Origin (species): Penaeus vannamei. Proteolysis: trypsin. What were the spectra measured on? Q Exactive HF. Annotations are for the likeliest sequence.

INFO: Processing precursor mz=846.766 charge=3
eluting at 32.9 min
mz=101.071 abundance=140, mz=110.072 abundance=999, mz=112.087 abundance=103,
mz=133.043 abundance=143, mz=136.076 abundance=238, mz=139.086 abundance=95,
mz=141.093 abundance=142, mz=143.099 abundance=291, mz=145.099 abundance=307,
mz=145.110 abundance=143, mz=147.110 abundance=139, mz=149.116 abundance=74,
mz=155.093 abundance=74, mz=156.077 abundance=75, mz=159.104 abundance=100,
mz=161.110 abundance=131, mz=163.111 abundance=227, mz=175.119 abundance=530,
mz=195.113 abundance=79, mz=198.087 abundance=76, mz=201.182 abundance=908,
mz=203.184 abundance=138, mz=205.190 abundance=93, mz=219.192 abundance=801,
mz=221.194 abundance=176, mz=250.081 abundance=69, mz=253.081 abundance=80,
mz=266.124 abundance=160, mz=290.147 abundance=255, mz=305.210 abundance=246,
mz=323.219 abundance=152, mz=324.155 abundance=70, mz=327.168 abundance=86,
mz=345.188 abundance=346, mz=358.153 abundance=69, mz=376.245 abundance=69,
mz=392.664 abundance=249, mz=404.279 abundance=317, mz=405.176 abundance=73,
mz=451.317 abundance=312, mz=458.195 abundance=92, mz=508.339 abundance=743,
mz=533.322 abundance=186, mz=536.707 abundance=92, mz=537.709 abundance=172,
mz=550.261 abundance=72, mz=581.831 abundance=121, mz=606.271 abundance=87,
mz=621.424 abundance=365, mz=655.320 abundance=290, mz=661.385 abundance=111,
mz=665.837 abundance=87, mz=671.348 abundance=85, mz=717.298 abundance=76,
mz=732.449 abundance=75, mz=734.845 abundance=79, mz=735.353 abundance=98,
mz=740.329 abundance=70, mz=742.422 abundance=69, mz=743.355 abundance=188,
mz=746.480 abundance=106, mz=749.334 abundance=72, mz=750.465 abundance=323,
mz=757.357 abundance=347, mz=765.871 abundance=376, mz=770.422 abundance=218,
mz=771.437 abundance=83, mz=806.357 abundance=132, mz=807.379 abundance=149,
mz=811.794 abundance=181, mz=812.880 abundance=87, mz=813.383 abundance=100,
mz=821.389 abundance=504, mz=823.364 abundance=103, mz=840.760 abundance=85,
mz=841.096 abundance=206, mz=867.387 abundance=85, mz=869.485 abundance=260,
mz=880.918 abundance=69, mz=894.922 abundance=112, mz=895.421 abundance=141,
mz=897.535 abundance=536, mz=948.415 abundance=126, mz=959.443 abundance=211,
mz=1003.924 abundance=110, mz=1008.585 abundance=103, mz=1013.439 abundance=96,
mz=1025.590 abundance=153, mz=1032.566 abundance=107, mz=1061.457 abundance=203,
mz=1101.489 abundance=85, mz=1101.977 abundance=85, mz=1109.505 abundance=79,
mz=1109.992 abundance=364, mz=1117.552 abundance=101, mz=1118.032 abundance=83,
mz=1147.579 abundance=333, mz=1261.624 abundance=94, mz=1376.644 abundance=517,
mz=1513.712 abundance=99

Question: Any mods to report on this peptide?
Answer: Yes, this peptide has an iTRAQ 8-plex tag on K20.

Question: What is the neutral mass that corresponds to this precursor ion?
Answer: 2537.276 Da, calculated as (m/z − 1.00728) × 3.

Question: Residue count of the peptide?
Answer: Residue count: 20.

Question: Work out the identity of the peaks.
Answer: 101.071 is Imm-Q; 110.072 is Imm-H; 112.087 is Imm-R-NH3; 136.076 is Imm-Y; 266.124 is int HQ; 327.168 is b7-H2O^2; 345.188 is b3; 405.176 is int QFE; 451.317 is y1; 508.339 is y2; 581.831 is y7^2; 621.424 is y3; 671.348 is b7; 732.449 is y4-H2O; 742.422 is a8; 750.465 is y4; 757.357 is b14^2; 770.422 is b8; 812.880 is b15-NH3^2; 813.383 is b15-NH3^2 13C; 821.389 is b15^2; 840.760 is prec-H2O^3; 841.096 is prec-NH3^3; 869.485 is b9; 894.922 is b16^2; 895.421 is b16^2 13C; 897.535 is y5; 959.443 is b17^2; 1025.590 is y6; 1147.579 is b11; 1261.624 is b12; 1376.644 is b13; 1513.712 is b14

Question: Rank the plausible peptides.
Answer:
1. TSRPGTAVVYDNDHQFEIGK[iTRAQ8plex] (almost certain)

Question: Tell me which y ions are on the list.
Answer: y1, y2, y3, y4, y5, y6 and y7.

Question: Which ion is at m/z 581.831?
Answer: At m/z 581.831: y7^2, corresponding to the last 7 residues (HQFEIGK), charge 2+.

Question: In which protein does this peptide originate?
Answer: transketolase (C7M84_021151, A0A423SA92), residues 477 to 496.

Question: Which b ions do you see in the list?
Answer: b3, b7, b8, b9, b11, b12, b13, b14, b15, b16 and b17.